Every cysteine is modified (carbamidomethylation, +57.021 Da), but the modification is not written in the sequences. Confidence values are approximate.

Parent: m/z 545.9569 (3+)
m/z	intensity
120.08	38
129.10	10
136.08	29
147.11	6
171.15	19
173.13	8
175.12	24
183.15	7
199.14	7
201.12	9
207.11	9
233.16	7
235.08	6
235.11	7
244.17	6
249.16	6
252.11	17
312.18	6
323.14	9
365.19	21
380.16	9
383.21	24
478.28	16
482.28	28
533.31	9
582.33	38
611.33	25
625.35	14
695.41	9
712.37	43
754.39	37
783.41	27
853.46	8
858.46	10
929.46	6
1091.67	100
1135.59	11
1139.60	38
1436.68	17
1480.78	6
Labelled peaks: y1 +R 175.12, y2 +H 312.18, y3 +A 383.21, y4 +V 482.28, y5 +E 611.33, y6 +T 712.37, y7 +A 783.41, b2 +NH 252.11, b3 +L 365.19, b4 +L 478.28, b5 +F 625.35, b6 +E 754.39, b7 +V 853.46, b2-NH3 235.08, imm(F) 120.08
Proposed peptide: NHLLFEVATEVAHR, very high, 99%
Modifications: none
Calculated mass: 1634.8529 Da
Error: -2.5 ppm
Explained intensity: 46%
From protein: Glycogen [starch] synthase (SMACR_06646, A0A8S8ZZL8)
Residues: 13-26
Taxon: Sordaria macrospora
Precursor neutral mass: 1634.849 Da

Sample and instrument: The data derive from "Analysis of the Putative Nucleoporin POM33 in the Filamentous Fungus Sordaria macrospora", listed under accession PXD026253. The sample material stems from Sordaria macrospora. Conditions of this sample: material: mycelium; medium: biomalt maize medium (BMM), liquid; time: 3 days growth; extract: anti-TagRFP-T pulldown, in-gel tryptic digest. Digestion was done with trypsin. These spectra were measured on Q Exactive HF. Processing: isotope clusters collapsed and converted to charge 1; other peaks left as measured.